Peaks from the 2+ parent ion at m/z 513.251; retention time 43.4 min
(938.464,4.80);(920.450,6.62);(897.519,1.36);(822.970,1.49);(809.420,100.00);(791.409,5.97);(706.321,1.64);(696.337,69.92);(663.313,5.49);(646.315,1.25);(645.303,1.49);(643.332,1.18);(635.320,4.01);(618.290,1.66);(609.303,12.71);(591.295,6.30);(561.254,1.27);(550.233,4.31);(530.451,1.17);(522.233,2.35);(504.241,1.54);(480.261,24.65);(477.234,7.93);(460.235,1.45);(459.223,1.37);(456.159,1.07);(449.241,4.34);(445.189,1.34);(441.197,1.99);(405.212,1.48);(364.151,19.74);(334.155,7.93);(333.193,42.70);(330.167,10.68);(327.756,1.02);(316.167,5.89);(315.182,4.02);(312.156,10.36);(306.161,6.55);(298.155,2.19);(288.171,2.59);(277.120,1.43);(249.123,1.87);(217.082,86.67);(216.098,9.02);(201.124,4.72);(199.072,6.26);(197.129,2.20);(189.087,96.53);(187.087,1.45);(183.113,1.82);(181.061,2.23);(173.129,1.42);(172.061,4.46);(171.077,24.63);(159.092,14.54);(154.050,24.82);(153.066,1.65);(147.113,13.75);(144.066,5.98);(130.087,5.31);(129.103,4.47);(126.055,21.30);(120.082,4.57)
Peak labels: 147.11 (y1) | 333.19 (y2) | 480.26 (y3) | 609.30 (y4) | 696.34 (y5) | 809.42 (y6) | 405.21 (y6^2) | 938.46 (y7) | 217.08 (b2) | 330.17 (b3) | 129.10 (y1-H2O) | 130.09 (y1-NH3) | 315.18 (y2-H2O) | 316.17 (y2-NH3) | 591.30 (y4-H2O) | 791.41 (y6-H2O) | 920.45 (y7-H2O) | 199.07 (b2-H2O) | 312.16 (b3-H2O) | 189.09 (a2) | 504.24 (precursor-H2O^2) | 173.13 (internal-LS-CO) | 183.11 (internal-LS-H2O) | 201.12 (internal-LS) | 249.12 (internal-EF-CO) | 277.12 (internal-EF) | 306.16 (internal-FW-CO) | 334.16 (internal-FW) | 364.15 (internal-SEF) | 477.23 (internal-LSEF) | 550.23 (internal-SEFW) | 120.08 (imm F) | 159.09 (imm W)
First choice: SQ[+0.9840]LSEFWK
Confidence in the match: 0.99
Backbone bonds with an ion: 7 of 7
Species: Homo sapiens

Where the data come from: organism=Homo sapiens. The digesting enzyme was trypsin. Spectra were acquired by HCD fragmentation.